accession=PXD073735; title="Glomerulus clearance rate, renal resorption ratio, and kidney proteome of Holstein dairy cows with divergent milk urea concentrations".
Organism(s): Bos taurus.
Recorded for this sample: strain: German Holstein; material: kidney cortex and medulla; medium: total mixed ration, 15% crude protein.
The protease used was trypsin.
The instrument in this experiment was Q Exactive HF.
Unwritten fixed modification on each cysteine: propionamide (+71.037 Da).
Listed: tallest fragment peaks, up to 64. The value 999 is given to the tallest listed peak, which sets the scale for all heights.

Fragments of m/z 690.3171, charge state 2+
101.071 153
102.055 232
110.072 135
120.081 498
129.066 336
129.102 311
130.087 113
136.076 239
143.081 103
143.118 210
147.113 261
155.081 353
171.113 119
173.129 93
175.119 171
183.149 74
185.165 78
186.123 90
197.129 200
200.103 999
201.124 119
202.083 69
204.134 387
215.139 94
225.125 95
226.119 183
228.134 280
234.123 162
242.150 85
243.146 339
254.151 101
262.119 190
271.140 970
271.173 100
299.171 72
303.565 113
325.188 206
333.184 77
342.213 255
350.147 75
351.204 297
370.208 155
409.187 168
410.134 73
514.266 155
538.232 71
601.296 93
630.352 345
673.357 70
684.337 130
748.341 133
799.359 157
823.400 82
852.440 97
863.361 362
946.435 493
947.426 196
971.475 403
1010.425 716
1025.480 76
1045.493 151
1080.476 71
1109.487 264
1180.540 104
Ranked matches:
1. GAAAVFDM[Oxidation]SYFGK | confident, 99%
Bonds covered: 11 of 12; Source protein: Sarcosine dehydrogenase (SARDH, E1BB28); Location: 567-579; Protein's organism: Bos taurus; Precursor neutral mass: 1378.620 Da
Labelled peaks:
m/z 147.113: y1
m/z 204.134: y2
m/z 351.204: y3
m/z 514.266: y4
m/z 601.296: y5
m/z 748.341: y6
m/z 863.361: y7
m/z 1010.425: y8
m/z 1109.487: y9
m/z 1180.540: y10
m/z 129.066: b2
m/z 200.103: b3
m/z 271.140: b4
m/z 370.208: b5
m/z 129.102: y1-H2O
m/z 130.087: y1-NH3
m/z 186.123: y2-H2O
m/z 684.337: y6-CH4SO
m/z 799.359: y7-CH4SO
m/z 946.435: y8-CH4SO
m/z 1045.493: y9-CH4SO
m/z 101.071: a2
m/z 243.146: a4
m/z 342.213: a5
m/z 143.081: int. AA
m/z 143.118: int. AV-CO
m/z 171.113: int. AV
m/z 242.150: int. AAV
m/z 120.081: immonium F
m/z 136.076: immonium Y